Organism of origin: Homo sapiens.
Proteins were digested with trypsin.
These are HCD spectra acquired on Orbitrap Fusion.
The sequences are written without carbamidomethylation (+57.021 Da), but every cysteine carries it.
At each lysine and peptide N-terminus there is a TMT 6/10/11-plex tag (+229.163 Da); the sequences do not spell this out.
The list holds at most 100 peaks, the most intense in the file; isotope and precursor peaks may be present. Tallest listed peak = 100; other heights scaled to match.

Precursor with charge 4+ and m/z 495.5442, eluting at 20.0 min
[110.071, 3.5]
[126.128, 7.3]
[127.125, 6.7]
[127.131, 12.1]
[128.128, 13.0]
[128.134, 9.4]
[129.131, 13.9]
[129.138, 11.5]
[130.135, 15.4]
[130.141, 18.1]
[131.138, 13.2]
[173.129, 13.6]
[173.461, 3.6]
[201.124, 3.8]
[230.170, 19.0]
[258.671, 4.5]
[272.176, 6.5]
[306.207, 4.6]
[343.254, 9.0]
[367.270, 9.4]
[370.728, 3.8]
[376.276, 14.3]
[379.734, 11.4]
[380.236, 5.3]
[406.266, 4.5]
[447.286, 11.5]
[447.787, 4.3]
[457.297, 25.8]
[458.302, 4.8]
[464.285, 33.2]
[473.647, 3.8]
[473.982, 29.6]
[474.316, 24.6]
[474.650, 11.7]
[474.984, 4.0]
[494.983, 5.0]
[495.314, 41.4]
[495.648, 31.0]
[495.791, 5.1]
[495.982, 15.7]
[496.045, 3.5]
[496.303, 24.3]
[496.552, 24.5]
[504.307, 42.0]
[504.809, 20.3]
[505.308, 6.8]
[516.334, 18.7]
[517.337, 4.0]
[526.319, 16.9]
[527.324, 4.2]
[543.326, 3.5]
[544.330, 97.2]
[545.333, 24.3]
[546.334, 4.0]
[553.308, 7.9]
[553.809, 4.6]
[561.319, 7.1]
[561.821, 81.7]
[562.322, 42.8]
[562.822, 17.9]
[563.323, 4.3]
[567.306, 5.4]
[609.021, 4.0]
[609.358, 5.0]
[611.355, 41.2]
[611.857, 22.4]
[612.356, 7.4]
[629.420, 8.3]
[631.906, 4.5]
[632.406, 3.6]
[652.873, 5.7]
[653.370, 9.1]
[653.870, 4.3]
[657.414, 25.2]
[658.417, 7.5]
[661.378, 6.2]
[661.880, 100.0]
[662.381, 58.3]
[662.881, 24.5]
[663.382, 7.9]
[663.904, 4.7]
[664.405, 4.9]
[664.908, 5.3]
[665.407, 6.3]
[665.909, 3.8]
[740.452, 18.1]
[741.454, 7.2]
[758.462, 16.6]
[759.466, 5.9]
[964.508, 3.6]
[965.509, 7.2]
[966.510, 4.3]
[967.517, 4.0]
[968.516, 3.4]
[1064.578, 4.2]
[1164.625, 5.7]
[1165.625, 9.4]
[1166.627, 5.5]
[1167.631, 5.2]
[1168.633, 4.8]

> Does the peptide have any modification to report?
No, there is none to report.

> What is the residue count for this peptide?
11 residues long.

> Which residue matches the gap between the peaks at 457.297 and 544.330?
gap=87.033; residue=serine (S); residue mass=87.032

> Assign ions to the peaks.
  376.28 y1
  367.27 y2++
  447.29 y3++
  504.31 y4++
  561.82 y5++
  611.36 y6++
  661.88 y7++
  343.25 b1
  457.30 b2
  544.33 b3
  657.41 b4
  758.46 b5
  553.31 y5-NH3++
  652.87 y7-H2O++
  653.37 y7-NH3++
  526.32 b3-H2O
  740.45 b5-H2O
  516.33 a3
  629.42 a4
  173.13 int. SI-CO
  201.12 int. SI
  230.17 whole tag
  126.13 tag reporter
  127.13 tag reporter
  127.13 tag reporter
  128.13 tag reporter
  128.13 tag reporter
  129.13 tag reporter
  129.14 tag reporter
  130.14 tag reporter
  130.14 tag reporter
  131.14 tag reporter
  447.79 y3++ M+1
  458.30 b2 M+1
  504.81 y4++ M+1
  505.31 y4++ M+2
  517.34 a3 M+1
  527.32 b3-H2O M+1
  545.33 b3 M+1
  546.33 b3 M+2
  553.81 y5-NH3++ M+1
  562.32 y5++ M+1
  562.82 y5++ M+2
  563.32 y5++ M+3
  611.86 y6++ M+1
  612.36 y6++ M+2
  653.87 y7-NH3++ M+1
  658.42 b4 M+1
  662.38 y7++ M+1
  662.88 y7++ M+2
  663.38 y7++ M+3
  741.45 b5-H2O M+1
  759.47 b5 M+1

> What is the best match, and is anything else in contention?
INSITVDNCKK
Probability: 99%

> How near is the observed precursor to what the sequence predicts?
Theory gives m/z 495.5445; the error is then -0.6 ppm.

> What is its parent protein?
Adenylyl cyclase-associated protein 1 (CAP1, Q01518), residues 367 to 377.